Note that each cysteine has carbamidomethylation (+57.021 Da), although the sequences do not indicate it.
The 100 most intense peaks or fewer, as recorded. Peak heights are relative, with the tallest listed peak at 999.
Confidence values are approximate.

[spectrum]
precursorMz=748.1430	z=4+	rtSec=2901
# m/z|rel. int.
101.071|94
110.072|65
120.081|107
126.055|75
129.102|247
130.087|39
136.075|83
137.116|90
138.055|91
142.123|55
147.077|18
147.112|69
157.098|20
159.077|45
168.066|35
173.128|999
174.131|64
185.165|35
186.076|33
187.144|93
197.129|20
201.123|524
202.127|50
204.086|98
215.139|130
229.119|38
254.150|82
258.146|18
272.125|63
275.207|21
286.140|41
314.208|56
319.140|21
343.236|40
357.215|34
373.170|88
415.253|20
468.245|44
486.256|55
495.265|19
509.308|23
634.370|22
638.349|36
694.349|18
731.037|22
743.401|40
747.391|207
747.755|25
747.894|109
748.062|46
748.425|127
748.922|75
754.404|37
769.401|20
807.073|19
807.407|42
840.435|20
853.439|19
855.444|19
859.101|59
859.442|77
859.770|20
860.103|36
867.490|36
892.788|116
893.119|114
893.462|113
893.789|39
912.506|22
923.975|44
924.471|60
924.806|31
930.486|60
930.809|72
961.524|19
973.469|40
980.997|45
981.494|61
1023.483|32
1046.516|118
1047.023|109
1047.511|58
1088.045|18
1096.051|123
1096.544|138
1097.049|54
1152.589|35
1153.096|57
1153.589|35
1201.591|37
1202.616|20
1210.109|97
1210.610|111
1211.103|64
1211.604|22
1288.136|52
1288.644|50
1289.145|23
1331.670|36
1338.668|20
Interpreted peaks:
147.112,y_1+ +K
275.207,y_2+ +K
509.308,y_4+ +AY
638.349,y_5+ +E
867.490,y_7+ +TK
1331.670,y_11+
855.444,y_14++ +HLQ
923.975,y_15++ +H
980.997,y_16++ +N
1046.516,y_17++ +M
1096.051,y_18++ +V
731.037,y_18+++
1152.589,y_19++ +I
1210.109,y_20++ +D
807.073,y_20+++
1288.136,y_22++ +GV
859.101,y_22+++
1338.668,y_23++ +T
892.788,y_23+++
930.486,y_24+++ +I
201.123,b_2+ +TV
314.208,b_3+ +I
415.253,b_4+ +T
129.102,y_1-H2O+
130.087,y_1-NH3+
1201.591,y_20-NH3++
173.128,a_2+
157.098,internal GV
159.077,internal TG
187.144,internal IT-CO
197.129,internal IT-H2O
215.139,internal IT
229.119,internal DI
258.146,internal KE
272.125,internal GVD
373.170,internal TGVD
101.071,immonium Q
110.072,immonium H
120.081,immonium F
136.075,immonium Y
174.131,a_2+ iso1
202.127,b_2+ iso1
807.407,y_20+++ iso1
859.442,y_22+++ iso1
859.770,y_22+++ iso2
860.103,y_22+++ iso3
893.119,y_23+++ iso1
924.471,y_15++ iso1
981.494,y_16++ iso1
1047.023,y_17++ iso1
1096.544,y_18++ iso1
1097.049,y_18++ iso2
1153.096,y_19++ iso1
1153.589,y_19++ iso2
1210.610,y_20++ iso1
1211.103,y_20++ iso2
1211.604,y_20++ iso3
1288.644,y_22++ iso1
1289.145,y_22++ iso2
Top hit: TVITGVDIVMNHHLQETSFTKEAYKK
How sure: high
Close rivals: none
Elemental formula: C133H213N35O41S
Monoisotopic mass: 2988.5379 Da
Mass error: +1.7 ppm
Matched intensity: 71%
Backbone bonds with an ion: 16 of 25
From protein: Translationally-controlled tumor protein (TPT1, P13693)
Residues: 65-90
Organism: Homo sapiens
Neutral mass: 2988.543 Da
Residues whose order the peaks leave open: T1-V2, G5-V6, H13-Q15, E16-F19, T20-K21, A23-Y24

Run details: The sample comes from Homo sapiens. Experimental condition: strain: MCF-7; material: cell lysate; method: SILAC, Q Exactive; silac pair: MCF-7 vs MCF-7 control. Ions fragmented via HCD.